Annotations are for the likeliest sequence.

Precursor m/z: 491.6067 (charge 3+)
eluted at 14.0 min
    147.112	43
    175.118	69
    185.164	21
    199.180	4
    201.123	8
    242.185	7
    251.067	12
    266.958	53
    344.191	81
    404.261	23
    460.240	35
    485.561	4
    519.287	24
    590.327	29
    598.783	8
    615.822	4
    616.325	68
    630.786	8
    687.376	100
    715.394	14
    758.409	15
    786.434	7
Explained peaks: 175.118 is y1 +R | 404.261 is y3 +TK | 519.287 is y4 +D | 590.327 is y5 +A | 687.376 is y6 +P | 344.191 is y6^2 | 758.409 is y7 +A | 242.185 is b2 +LK | 616.325 is b6 | 715.394 is b7 +V | 786.434 is b8 +A
Leading candidate: LKGTTDVAPADTKR
Confidence in the match: 0.99
Modifications: none | Molecular formula: C62H109N19O22 | Monoisotopic mass: 1471.7995 Da | Share of listed intensity explained: 69% | Bonds covered: 8 of 13 | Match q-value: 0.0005 | Measured neutral mass: 1471.798 Da | Order not fixed by the main ion series: L1-K2, G3-D6, T12-K13

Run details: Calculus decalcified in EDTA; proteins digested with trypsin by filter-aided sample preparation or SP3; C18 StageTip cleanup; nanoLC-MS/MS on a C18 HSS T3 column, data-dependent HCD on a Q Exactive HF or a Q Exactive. Conditions of this sample: organism: Homo sapiens; material: dental calculus (ancient). Proteolysis was carried out with trypsin. Measurements were performed with Q Exactive HF as the instrument.